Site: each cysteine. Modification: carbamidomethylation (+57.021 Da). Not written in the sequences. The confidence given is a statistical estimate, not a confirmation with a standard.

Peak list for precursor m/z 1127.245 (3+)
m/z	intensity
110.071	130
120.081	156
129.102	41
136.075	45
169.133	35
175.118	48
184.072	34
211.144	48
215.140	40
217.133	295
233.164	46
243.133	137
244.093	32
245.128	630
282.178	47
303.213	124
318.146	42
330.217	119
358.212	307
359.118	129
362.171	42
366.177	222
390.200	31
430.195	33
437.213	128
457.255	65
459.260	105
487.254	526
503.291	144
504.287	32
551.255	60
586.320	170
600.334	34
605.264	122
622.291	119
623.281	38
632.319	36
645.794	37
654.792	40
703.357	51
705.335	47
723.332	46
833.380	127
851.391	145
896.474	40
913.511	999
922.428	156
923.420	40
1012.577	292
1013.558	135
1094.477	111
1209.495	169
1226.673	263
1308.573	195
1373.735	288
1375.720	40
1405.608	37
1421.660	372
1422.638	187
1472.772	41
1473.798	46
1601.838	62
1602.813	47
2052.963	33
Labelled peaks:
175.118 y1 +R
303.213 y2 +K
503.291 y4 +AE
703.357 y6 +AE
913.511 y8 +PL
457.255 y8^2
1012.577 y9 +V
1226.673 y11 +VD
1373.735 y12 +F
1601.838 y14 +EV
366.177 b3 +DLH
437.213 b4 +A
551.255 b5 +N
622.291 b6 +A
723.332 b7 +T
362.171 b7^2
851.391 b8 +Q
922.428 b9 +A
1094.477 b11 +GD
1209.495 b12 +D
605.264 b12^2
1308.573 b13 +V
654.792 b13^2
1421.660 b14 +L
896.474 y8-17
705.335 b7-18
833.380 b8-18
645.794 b13-18^2
211.144 int LP
215.140 int IE-28
217.133 int PF-28
243.133 int IE
244.093 int AGD
245.128 int PF
282.178 int PLA
358.212 int LPF
359.118 int AGDD
390.200 int FIE
487.254 int PFIE
586.320 int PFIEV
110.071 imm H
120.081 imm F
Assignment: DLHANATQAGDDVLPFIEVFVDVPLAEAEKR, very high, 99%
Modifications: none; Molecular formula: C151H235N39O49; Explained intensity: 85%; Cleavages seen: 20 of 30; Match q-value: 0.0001; Organism: Neurospora crassa; Residues the ladder does not order: D1-H3, G10-D11, P15-I17, E18-V19, V21-D22, P24-L25, A26-E27, A28-E29

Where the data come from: Organism: Neurospora crassa. Peptides were produced with trypsin as the protease. The measurements were made on Q Exactive.